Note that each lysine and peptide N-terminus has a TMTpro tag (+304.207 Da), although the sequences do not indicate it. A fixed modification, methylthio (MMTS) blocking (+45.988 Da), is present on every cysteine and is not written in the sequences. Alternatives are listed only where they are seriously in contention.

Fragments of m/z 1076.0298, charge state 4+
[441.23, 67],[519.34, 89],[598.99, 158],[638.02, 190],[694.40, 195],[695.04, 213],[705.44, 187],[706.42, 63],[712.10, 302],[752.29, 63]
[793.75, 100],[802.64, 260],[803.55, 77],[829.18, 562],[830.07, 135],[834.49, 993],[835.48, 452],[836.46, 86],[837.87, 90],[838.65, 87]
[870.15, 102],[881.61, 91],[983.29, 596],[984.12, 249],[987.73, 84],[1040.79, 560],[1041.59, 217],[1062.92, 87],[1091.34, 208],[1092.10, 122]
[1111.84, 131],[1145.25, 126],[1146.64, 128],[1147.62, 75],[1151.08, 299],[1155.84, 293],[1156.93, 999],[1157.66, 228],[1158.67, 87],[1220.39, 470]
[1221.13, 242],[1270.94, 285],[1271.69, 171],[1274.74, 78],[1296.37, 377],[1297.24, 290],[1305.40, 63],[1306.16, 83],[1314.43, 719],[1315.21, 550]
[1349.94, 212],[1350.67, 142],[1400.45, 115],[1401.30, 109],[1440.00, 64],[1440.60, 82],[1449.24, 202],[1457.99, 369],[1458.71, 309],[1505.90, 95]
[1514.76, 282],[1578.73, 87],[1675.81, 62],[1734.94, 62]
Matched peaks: 829.18 y7, 598.99 y10(2+) +PNR, 712.10 y12(2+) +PE, 870.15 y15(2+) +TSQ, 983.29 y17(2+) +PE, 1040.79 y18(2+) +D, 1091.34 y19(2+) +T, 1155.84 y20(2+) +E, 1220.39 y21(2+) +E, 1270.94 y22(2+) +T, 1314.43 y23(2+) +S, 1349.94 y24(2+) +A, 1400.45 y25(2+) +T, 1457.99 y26(2+) +D, 1578.73 y28(2+) +QL, 1156.93 y31(3+) +PSQ, 519.34 b2 +TL, 705.44 b4 +SV, 834.49 b5 +E, 1146.64 b8 +PSQ, 1274.74 b9 +Q, 638.02 b9(2+), 802.64 b12(2+) +LDT, 881.61 b14(2+) +AS, 1111.84 b18(2+), 1440.60 b24(2+), 694.40 y18(3+) or b10(2+), 706.42 b4 13C, 830.07 y7 13C, 835.48 b5 13C, 1147.62 b8 13C
Suggested sequence: TLSVEPSQQLDTASTEETDPETSQPEPNRPSELDLR
Confidence: very strong
Calculated mass: 4300.0791 Da; Intensity explained: 63%; Cleavages seen: 19 of 35; Source protein: Gem-associated protein 5 (GEMIN5, Q8TEQ6); Position in protein: 1309-1344; Species: Homo sapiens; Measured neutral mass: 4300.090 Da; Stretches of unproven order: T1-L2, S3-V4, P6-Q8, P20-E21, T22-Q24, P25-E26, P27-R29, P30-R36

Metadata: Derived from Homo sapiens. Conditions of this sample: strain: neuroblastoma cell line expressing inducible ALK-BirA*; material: cells; extract: streptavidin pull-down of biotinylated proteins. The enzyme used for digestion was trypsin. MS/MS on Orbitrap Fusion Lumos, fragmentation by CID. Fragment masses are of low resolution, good to about 0.5 m/z.